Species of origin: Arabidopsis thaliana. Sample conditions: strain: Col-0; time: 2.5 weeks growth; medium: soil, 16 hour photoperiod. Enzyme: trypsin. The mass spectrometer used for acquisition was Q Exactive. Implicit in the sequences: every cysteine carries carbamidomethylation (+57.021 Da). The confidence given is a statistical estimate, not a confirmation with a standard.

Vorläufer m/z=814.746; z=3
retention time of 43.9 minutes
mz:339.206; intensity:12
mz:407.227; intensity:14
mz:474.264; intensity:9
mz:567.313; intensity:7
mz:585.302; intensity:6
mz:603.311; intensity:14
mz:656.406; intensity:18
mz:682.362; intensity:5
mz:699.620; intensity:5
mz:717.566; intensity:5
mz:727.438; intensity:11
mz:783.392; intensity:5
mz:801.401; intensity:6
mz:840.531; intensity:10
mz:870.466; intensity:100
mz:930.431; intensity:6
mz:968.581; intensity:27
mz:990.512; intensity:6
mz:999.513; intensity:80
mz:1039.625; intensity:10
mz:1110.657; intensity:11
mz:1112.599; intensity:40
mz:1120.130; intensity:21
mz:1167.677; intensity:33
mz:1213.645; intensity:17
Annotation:
339.206,int(PLQ)
407.227,y7^2+
474.264,y4
567.313,b5
585.302,y5-H2O
603.311,y5
870.466,y8
999.513,y9
1112.599,y10
1213.645,y11
ID: LDPLQSFGDGQATLEGPIEEVAR
Probability: 0.90
Theoretical neutral mass: 2441.2074 Da
Bond coverage: 8 of 22
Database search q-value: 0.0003
Stretches of unproven order: L1-Q5, S6-A12, P17-I18, E20-R23
Probably co-isolated: FAMLGAAGAIAPEILGK (2+, m/z 815.46): y7 727.438, y10 968.581, y12 1110.657, y13 1167.677